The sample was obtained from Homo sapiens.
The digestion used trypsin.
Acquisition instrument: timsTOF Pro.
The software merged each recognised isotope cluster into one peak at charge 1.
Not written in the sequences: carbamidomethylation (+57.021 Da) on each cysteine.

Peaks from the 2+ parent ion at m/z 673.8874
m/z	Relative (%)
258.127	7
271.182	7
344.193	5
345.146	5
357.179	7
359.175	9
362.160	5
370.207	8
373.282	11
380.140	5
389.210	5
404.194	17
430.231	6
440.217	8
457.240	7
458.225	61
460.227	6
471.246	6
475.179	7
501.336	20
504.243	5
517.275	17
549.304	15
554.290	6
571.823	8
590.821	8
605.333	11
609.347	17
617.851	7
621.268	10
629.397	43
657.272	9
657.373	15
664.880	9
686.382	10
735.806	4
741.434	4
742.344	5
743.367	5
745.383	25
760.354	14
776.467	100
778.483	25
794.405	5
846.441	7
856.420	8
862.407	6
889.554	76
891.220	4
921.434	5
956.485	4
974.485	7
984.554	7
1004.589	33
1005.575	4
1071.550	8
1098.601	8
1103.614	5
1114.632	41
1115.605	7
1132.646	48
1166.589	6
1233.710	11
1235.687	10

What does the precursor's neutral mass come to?
Neutral mass: 1345.760 Da; formula: (m/z − 1.00728) × 2.

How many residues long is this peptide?
Number of residues: 11.

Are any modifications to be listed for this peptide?
No reportable modification.

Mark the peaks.
373.28 -> y(3)+ +LLK | 501.34 -> y(4)+ +Q | 629.40 -> y(5)+ +Q | 776.47 -> y(6)+ +F | 889.55 -> y(7)+ +I | 1004.59 -> y(8)+ +D | 1132.65 -> y(9)+ +Q | 458.23 -> b(4)+ | 846.44 -> b(7)+ +IFQ | 974.49 -> b(8)+ +Q | 1114.63 -> y(9)-H2O+ | 1115.61 -> y(9)-NH3+ | 440.22 -> b(4)-H2O+ | 554.29 -> b(5)-NH3+ | 956.49 -> b(8)-H2O+ | 430.23 -> a(4)+ | 664.88 -> precursor-H2O++ | 357.18 -> int QDI | 370.21 -> int QQL | 404.19 -> int FQQ | 504.24 -> int QDIF | 517.28 -> int IFQQ

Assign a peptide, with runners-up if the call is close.
- ITQDIFQQLLK | 99%